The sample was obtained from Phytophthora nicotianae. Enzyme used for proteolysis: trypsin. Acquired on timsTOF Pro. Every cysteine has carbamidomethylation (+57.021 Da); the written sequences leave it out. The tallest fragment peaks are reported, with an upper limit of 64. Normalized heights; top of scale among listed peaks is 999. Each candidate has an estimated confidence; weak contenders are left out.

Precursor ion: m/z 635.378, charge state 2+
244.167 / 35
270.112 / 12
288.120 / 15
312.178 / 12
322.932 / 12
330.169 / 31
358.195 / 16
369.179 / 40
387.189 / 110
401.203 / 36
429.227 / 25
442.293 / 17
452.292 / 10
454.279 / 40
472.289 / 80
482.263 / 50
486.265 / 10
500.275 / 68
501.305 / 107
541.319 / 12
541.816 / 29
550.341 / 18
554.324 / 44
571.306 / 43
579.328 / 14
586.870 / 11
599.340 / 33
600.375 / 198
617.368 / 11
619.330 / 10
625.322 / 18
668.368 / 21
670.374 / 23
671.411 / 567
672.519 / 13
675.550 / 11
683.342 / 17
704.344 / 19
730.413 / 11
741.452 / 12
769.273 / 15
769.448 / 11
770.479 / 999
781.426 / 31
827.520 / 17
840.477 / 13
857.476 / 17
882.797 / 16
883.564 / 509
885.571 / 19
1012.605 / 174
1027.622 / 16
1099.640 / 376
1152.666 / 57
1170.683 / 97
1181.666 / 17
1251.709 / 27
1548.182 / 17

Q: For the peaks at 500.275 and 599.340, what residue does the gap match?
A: Measured gap 99.065 versus residue mass 99.068: a match to valine (V).

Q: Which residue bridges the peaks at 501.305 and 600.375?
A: The match is valine (V): gap 99.070, residue mass 99.068.

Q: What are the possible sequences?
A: VASEIVAVSIGPK
Match confidence: 0.99

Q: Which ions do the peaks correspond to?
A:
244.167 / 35 y2
270.112 / 12 internal ASE-H2O
288.120 / 15 internal ASE
312.178 / 12 n/a
322.932 / 12 n/a
330.169 / 31 internal SEI
358.195 / 16 n/a
369.179 / 40 b4-H2O
387.189 / 110 b4
401.203 / 36 internal ASEI
429.227 / 25 n/a
442.293 / 17 n/a
452.292 / 10 n/a
454.279 / 40 n/a
472.289 / 80 n/a
482.263 / 50 b5-H2O
486.265 / 10 n/a
500.275 / 68 b5
501.305 / 107 y5
541.319 / 12 y11-H2O++
541.816 / 29 y11-NH3++
550.341 / 18 n/a
554.324 / 44 n/a
571.306 / 43 n/a
579.328 / 14 n/a
586.870 / 11 n/a
599.340 / 33 b6
600.375 / 198 y6
617.368 / 11 n/a
619.330 / 10 n/a
625.322 / 18 n/a
668.368 / 21 n/a
670.374 / 23 b7
671.411 / 567 y7
672.519 / 13 n/a
675.550 / 11 n/a
683.342 / 17 n/a
704.344 / 19 n/a
730.413 / 11 n/a
741.452 / 12 a8
769.273 / 15 n/a
769.448 / 11 b8
770.479 / 999 y8
781.426 / 31 n/a
827.520 / 17 n/a
840.477 / 13 n/a
857.476 / 17 n/a
882.797 / 16 n/a
883.564 / 509 y9
885.571 / 19 n/a
1012.605 / 174 y10
1027.622 / 16 n/a
1099.640 / 376 y11
1152.666 / 57 y12-H2O
1170.683 / 97 y12
1181.666 / 17 n/a
1251.709 / 27 n/a
1548.182 / 17 n/a

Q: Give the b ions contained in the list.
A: b4, b5, b6, b7 and b8.